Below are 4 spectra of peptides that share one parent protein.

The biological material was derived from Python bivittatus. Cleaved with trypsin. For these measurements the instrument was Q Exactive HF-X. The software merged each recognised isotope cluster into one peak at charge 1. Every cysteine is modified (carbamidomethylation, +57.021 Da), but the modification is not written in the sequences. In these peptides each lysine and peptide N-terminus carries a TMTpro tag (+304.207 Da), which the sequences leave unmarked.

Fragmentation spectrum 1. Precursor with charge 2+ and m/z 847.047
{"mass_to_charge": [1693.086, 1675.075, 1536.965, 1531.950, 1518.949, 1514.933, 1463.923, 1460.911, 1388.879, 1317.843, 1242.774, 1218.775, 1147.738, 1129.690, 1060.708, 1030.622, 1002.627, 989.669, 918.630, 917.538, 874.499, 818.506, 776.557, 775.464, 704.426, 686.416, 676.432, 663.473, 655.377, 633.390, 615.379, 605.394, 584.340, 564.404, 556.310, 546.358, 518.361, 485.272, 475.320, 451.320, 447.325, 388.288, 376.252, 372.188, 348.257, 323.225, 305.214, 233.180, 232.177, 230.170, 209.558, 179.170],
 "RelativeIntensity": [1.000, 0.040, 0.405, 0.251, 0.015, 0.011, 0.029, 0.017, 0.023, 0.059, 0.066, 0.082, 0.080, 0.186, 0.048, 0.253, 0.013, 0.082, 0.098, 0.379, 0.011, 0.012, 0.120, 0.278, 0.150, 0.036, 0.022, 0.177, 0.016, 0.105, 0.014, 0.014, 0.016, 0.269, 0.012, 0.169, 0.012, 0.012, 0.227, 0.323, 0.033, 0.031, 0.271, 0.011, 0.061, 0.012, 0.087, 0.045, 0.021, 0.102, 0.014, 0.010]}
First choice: AVASAAAALVLK, probability 0.99
Matched peaks:
1693.086  precursor
917.538  b8
451.320  y1
775.464  b6
376.252  b1
564.404  y2
1030.622  b9
475.320  b2
1129.690  b10
663.473  y3
546.358  b3
704.426  b5
776.557  y4
633.390  b4
918.630  y6
305.214  cleaved tag
1218.775  y10
989.669  y7
1147.738  y9
1242.774  b11
348.257  a1
1317.843  y11
1060.708  y8
686.416  b5-H2O
447.325  a2
676.432  a5
605.394  a4
615.379  b4-H2O
1002.627  a9
518.361  a3

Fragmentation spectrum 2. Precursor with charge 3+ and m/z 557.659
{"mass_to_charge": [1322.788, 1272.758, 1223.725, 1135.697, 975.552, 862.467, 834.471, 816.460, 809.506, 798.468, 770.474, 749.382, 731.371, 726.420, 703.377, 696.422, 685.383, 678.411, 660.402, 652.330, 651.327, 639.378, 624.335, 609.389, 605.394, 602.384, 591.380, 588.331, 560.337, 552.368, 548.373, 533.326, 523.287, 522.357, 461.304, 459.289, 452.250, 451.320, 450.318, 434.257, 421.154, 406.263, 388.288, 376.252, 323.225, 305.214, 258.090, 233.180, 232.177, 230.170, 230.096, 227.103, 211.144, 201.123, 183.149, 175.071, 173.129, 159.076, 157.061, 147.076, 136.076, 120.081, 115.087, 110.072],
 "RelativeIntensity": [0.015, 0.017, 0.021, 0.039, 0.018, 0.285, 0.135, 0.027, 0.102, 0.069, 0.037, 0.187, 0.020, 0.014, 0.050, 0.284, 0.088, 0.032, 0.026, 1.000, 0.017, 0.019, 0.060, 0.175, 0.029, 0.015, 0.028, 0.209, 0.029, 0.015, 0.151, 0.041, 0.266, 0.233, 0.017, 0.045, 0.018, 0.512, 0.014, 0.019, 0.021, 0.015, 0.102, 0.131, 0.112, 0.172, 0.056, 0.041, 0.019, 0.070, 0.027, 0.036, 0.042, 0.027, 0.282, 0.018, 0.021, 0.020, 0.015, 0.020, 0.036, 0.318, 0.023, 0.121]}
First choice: AM[+15.9949]EPILSSAK, probability 0.99
Matched peaks:
652.330  b3
451.320  y1
862.467  b5
696.422  y4
183.149  internal PI-CO
523.287  b2
522.357  y2
588.331  b3-CH4SO
749.382  b4
609.389  y3
305.214  cleaved tag
834.471  a5
376.252  b1
809.506  y5
685.383  b4-CH4SO
798.468  b5-CH4SO
624.335  a3
459.289  b2-CH4SO
211.144  internal PI
227.103  internal EP
678.411  y4-H2O
591.380  y3-H2O
201.123  internal LS
173.129  internal LS-CO
147.076  internal SS-CO
731.371  b4-H2O
159.076  internal SA
175.071  internal SS
975.552  b6
157.061  internal SS-H2O

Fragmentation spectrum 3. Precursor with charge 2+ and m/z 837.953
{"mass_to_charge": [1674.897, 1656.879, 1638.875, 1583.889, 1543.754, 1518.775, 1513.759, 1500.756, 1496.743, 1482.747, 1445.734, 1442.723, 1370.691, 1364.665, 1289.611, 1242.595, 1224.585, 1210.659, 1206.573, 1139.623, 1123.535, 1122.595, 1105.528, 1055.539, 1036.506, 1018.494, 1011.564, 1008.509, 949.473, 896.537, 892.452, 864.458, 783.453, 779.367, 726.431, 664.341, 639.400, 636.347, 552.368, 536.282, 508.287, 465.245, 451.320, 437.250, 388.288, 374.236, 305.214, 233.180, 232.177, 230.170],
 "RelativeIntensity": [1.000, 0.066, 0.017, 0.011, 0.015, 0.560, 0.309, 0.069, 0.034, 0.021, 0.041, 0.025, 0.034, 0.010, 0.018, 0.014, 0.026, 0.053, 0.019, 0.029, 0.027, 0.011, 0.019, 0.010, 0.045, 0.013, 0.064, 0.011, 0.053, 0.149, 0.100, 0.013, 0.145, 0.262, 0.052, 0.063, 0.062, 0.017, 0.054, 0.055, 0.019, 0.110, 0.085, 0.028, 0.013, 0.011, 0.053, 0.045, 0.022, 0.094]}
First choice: CAQDLGSSTK, probability 0.99
Matched peaks:
1674.897  precursor
779.367  b4
896.537  y6
783.453  y5
465.245  b1
892.452  b5
451.320  y1
1011.564  y7
664.341  b3
639.400  y3
536.282  b2
552.368  y2
949.473  b6
1210.659  y9
305.214  cleaved tag
726.431  y4
1036.506  b7
1139.623  y8
437.250  a1
1123.535  b8
1224.585  b9
1105.528  b8-H2O
1206.573  b9-H2O
508.287  a2
636.347  a3
1018.494  b7-H2O
864.458  a5
1008.509  a7
1122.595  y8-NH3

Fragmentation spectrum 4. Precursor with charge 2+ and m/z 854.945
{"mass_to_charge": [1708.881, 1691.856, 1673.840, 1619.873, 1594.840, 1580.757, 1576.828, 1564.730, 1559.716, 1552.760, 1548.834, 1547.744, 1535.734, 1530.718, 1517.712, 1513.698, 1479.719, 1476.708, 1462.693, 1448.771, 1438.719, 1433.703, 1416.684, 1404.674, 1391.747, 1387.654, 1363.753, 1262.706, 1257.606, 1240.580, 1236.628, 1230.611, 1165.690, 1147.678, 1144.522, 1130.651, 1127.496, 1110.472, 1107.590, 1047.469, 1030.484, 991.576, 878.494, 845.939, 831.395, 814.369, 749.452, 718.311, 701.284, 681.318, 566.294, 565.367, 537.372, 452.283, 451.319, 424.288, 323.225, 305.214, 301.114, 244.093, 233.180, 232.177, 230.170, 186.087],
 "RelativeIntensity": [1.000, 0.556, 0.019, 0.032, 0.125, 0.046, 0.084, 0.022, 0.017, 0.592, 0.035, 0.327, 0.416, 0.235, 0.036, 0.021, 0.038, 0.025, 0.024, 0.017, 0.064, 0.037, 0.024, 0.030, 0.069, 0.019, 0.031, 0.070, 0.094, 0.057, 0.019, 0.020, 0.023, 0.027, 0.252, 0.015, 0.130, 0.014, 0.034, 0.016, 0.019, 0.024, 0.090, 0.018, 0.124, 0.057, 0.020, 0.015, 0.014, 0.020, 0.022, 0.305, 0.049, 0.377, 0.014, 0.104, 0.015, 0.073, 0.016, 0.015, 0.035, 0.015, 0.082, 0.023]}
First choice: FLPSELRDEGQN, probability 0.99
Matched peaks:
1708.881  precursor
452.283  b1
565.367  b2
1144.522  y10
1127.496  y10-NH3
831.395  y7
424.288  a1
1257.606  y11
878.494  b5
1576.828  b11
305.214  cleaved tag
1262.706  b8
1391.747  b9
814.369  y7-NH3
1240.580  y11-NH3
537.372  a2
1548.834  a11
1363.753  a9
1147.678  b7
991.576  b6
749.452  b4
845.939  precursor-H2O++
1448.771  b10
301.114  y3-NH3
1047.469  y9
718.311  y6
244.093  y2-NH3
1130.651  b7-NH3
701.284  y6-NH3

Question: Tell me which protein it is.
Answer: Talin-1 isoform X1 (TLN1, A0A9F2WIY9).